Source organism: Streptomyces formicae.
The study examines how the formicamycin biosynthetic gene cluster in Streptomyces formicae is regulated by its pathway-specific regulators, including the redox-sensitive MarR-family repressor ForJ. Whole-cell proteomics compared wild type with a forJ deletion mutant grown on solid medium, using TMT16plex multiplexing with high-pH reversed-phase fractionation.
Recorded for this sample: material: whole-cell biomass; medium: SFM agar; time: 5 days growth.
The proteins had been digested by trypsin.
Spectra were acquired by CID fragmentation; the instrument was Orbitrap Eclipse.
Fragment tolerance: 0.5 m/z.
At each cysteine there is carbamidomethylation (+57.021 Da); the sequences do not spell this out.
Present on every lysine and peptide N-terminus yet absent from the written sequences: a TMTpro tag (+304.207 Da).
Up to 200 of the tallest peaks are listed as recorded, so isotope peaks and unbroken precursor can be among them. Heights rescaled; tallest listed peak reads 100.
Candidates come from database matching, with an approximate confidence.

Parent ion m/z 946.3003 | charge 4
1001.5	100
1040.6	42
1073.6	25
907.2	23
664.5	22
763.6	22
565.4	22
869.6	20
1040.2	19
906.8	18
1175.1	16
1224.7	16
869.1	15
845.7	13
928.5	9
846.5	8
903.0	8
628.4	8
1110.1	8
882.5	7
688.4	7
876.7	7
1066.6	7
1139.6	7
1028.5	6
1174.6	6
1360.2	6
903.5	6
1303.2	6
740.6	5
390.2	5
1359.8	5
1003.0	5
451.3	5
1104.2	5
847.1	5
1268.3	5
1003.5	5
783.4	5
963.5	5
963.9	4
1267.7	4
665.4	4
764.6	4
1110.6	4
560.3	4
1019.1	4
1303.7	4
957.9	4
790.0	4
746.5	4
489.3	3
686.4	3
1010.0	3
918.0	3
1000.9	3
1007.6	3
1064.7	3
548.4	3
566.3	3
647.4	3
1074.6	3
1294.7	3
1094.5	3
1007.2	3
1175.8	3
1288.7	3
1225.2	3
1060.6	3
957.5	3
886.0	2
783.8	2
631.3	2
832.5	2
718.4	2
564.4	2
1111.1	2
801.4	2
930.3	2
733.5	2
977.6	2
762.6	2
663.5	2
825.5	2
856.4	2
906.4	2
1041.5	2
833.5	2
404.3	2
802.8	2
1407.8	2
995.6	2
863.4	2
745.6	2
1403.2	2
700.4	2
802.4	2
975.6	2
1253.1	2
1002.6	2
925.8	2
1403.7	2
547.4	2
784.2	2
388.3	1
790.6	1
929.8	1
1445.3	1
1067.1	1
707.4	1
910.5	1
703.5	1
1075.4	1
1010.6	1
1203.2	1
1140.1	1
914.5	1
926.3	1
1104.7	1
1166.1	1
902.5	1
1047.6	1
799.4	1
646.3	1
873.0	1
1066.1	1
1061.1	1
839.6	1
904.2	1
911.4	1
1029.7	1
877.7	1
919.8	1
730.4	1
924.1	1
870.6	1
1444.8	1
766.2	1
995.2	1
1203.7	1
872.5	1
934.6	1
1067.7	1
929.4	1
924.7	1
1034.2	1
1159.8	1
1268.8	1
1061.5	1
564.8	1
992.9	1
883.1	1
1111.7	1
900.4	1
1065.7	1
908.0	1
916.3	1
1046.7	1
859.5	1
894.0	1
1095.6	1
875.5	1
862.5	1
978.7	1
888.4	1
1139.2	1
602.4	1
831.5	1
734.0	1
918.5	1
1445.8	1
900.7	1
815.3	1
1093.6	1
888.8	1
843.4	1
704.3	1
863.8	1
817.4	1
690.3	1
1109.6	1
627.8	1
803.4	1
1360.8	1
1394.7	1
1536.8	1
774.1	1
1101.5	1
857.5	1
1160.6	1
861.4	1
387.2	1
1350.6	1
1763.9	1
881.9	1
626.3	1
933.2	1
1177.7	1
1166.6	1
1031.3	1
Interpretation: VM[Oxidation]QSGKPLLIIAEDVEGEALSTLVVNK
Confidence in the match: secure, 99%
Theoretical neutral mass: 3781.1732 Da
Precursor error: -0.3 ppm
Bonds covered: 11 of 26
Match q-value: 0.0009
Measured neutral mass: 3781.172 Da
Order not fixed by the main ion series: V1-I11, A12-D14, V15-E16, G17-A19
Labelled peaks: y1 (451.3), y2 (565.4), y3 (664.5), y4 (763.6), y5 (876.7), y6 (977.6), y7 (1064.7), b11²⁺ (903.0), b14²⁺ (1060.6), b16²⁺ (1175.1), b19²⁺ (1303.2), b24³⁺ (1040.6), y2-NH3 (548.4), y3-NH3 (647.4), y4-NH3 (746.5), y2 13C (566.3), y3 13C (665.4), y4 13C (764.6), y5 13C (877.7), y6 13C (978.7), y7 13C (1065.7)